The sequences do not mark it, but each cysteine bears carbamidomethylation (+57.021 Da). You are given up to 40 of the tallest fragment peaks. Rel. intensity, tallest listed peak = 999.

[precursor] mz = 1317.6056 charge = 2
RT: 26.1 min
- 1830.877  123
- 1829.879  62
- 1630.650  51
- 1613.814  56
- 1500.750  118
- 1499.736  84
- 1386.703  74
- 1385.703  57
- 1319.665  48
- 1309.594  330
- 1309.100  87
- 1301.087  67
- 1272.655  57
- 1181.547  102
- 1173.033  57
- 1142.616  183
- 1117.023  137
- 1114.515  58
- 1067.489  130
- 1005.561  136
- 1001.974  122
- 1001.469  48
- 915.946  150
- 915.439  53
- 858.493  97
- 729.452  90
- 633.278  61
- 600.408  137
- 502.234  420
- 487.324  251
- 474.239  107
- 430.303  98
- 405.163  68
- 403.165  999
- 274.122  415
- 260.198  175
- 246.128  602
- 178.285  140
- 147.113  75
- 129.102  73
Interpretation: CIEVMGDGCLNNEHFEELGGILK, confident
Modifications: only the fixed ones; Precursor error: +1.6 ppm; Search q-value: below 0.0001; Taxon: Mus musculus
Matched peaks:
147.113	y1
260.198	y2
430.303	y4
487.324	y5
600.408	y6
729.452	y7
858.493	y8
1005.561	y9
1142.616	y10
1385.703	y12
1499.736	y13
1829.879	y16
915.439	y16^2
1001.469	y18^2
274.122	b2
403.165	b3
502.234	b4
633.278	b5
129.102	y1-H2O
246.128	a2
474.239	a4
1309.100	precursor-NH3^2
1386.703	y12 13C
1500.750	y13 13C
1830.877	y16 13C

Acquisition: Species of origin: Mus musculus. Sample details: material: chromatoid body from testis; genotype: control (Smg6 floxed, Ngn3-Cre negative); extract: DDX4 immunoprecipitation (chromatoid body isolation). Digest: trypsin. Note that the data were acquired on LTQ Orbitrap Elite with HCD fragmentation.